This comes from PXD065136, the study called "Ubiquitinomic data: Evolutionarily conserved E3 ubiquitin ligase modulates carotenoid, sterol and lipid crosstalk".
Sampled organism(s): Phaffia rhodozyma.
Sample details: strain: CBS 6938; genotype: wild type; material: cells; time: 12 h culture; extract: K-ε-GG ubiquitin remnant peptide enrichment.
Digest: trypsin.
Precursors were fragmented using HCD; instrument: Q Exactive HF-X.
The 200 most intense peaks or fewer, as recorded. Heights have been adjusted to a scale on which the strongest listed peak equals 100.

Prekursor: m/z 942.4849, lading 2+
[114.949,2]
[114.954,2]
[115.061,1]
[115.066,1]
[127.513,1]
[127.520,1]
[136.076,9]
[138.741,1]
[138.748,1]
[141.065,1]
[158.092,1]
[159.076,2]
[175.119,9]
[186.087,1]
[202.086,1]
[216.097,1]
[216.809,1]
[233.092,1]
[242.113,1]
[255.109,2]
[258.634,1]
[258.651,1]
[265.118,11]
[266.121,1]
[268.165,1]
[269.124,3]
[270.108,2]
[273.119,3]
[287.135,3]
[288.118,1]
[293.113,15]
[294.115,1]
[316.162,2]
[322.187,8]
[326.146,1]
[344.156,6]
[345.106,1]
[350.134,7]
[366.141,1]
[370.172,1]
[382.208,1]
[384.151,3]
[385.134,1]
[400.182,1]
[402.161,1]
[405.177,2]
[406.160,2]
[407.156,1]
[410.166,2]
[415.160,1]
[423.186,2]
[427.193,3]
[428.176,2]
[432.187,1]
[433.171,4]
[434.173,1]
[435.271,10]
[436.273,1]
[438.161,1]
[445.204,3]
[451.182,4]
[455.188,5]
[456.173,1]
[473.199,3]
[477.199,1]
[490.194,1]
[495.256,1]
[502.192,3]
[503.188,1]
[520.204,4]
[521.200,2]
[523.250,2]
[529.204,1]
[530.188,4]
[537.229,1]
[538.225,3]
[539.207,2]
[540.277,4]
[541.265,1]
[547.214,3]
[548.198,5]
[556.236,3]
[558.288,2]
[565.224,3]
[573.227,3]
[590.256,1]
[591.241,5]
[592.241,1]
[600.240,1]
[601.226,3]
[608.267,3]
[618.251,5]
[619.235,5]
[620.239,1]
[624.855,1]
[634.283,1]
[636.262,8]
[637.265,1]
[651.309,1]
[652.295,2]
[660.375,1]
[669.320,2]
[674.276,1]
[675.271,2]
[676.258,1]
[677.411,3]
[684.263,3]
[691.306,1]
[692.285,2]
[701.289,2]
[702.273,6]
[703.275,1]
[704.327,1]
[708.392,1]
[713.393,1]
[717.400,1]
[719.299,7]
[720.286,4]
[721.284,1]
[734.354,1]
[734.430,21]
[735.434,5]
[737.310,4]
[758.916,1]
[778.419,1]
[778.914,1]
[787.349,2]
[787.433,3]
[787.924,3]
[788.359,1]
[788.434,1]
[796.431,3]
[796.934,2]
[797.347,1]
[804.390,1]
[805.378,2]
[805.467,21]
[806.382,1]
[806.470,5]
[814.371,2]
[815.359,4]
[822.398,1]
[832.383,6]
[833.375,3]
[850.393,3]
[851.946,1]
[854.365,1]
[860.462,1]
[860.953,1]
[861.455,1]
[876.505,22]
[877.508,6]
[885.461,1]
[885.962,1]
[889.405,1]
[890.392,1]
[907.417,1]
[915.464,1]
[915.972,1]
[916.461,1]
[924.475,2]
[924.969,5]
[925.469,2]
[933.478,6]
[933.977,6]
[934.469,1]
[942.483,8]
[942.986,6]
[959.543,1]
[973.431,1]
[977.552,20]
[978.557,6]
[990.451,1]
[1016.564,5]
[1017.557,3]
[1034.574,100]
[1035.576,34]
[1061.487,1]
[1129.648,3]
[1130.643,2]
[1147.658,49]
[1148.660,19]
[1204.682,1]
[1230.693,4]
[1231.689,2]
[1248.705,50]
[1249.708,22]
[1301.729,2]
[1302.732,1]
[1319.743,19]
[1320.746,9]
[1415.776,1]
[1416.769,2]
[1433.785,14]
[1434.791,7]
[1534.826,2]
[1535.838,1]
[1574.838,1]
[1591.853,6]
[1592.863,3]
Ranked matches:
  YEGTNATLGTAAGK(gg)LFR	0.99
Molecular formula: C82H130N24O27; Precursor mass error: +0.8 ppm; Intensity explained: 80%; Cleavages seen: 16 of 16; Neutral mass: 1882.955 Da; Order taken from the database: none
Annotated peaks: 175.119: y1 | 322.187: y2 | 435.271: y3 | 677.411: y4 | 734.430: y5 | 805.467: y6 | 876.505: y7 | 977.552: y8 | 1034.574: y9 | 1147.658: y10 | 1248.705: y11 | 624.855: y11++ | 1319.743: y12 | 660.375: y12++ | 1433.785: y13 | 717.400: y13++ | 1534.826: y14 | 1591.853: y15 | 796.431: y15++ | 860.953: y16++ | 293.113: b2 | 350.134: b3 | 451.182: b4 | 565.224: b5 | 636.262: b6 | 737.310: b7 | 850.393: b8 | 907.417: b9 | 158.092: y1-NH3 | 959.543: y8-H2O | 1016.564: y9-H2O | 1129.648: y10-H2O | 1230.693: y11-H2O | 1301.729: y12-H2O | 1415.776: y13-H2O | 1416.769: y13-NH3 | 708.392: y13-H2O++ | 758.916: y14-H2O++ | 1574.838: y15-NH3 | 787.433: y15-H2O++ | 787.924: y15-NH3++ | 851.946: y16-H2O++ | 433.171: b4-H2O | 547.214: b5-H2O | 548.198: b5-NH3 | 618.251: b6-H2O | 619.235: b6-NH3 | 719.299: b7-H2O | 720.286: b7-NH3 | 832.383: b8-H2O | 833.375: b8-NH3 | 889.405: b9-H2O | 890.392: b9-NH3 | 990.451: b10-H2O | 1061.487: b11-H2O | 265.118: a2 | 423.186: a4 | 537.229: a5 | 608.267: a6 | 822.398: a8 | 933.478: p-H2O++ | 942.483: p++ | 141.065: GT-H2O internal | 159.076: GT internal | 186.087: NA internal | 216.097: TN internal | 255.109: GTN-H2O internal | 269.124: TNA-H2O internal | 270.108: EGT-H2O internal | 273.119: GTN internal | 287.135: TNA internal | 288.118: EGT internal | 344.156: GTNA internal | 402.161: EGTN internal | 136.076: Imm-Y | 266.121: a2 iso1 | 294.115: b2 iso1 | 434.173: b4-H2O iso1 | 436.273: y3 iso1 | 620.239: b6-NH3 iso1 | 637.265: b6 iso1 | 721.284: b7-NH3 iso1 | 735.434: y5 iso1 | 796.934: y15++ iso1 | 806.470: y6 iso1 | 861.455: y16++ iso1 | 877.508: y7 iso1 | 933.977: p-H2O++ iso1 | 942.986: p++ iso1 | 978.557: y8 iso1 | 1035.576: y9 iso1 | 1130.643: y10-H2O iso1 | 1148.660: y10 iso1 | 1231.689: y11-H2O iso1 | 1249.708: y11 iso1 | 1302.732: y12-H2O iso1 | 1320.746: y12 iso1 | 1434.791: y13 iso1 | 1535.838: y14 iso1 | 1592.863: y15 iso1